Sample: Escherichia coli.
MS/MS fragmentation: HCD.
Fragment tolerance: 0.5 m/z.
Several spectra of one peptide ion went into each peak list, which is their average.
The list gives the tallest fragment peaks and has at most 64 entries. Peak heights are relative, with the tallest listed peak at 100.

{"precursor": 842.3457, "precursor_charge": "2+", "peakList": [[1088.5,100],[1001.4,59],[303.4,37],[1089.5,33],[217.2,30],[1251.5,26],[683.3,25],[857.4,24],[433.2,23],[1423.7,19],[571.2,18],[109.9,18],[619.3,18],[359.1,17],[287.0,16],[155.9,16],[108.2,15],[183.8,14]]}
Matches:
1. SSSGGGYSSGSSSYGSGGR (confidence 90%)
PTMs: none | Monoisotopic mass: 1682.6768 Da | Intensity explained: 60% | Cleavages seen: 3 of 18 | Order not shown by the fragments: S1-Y7, S9-G10, S11-R19
Marked peaks:
- 359.1: y4-NH3 or b5-NH3
- 433.2: b6 or y5
- 683.3: b8 or y7
- 857.4: y9
- 1001.4: y11
- 1088.5: y12
- 1089.5: y12 isotope
- 1251.5: y13 or b14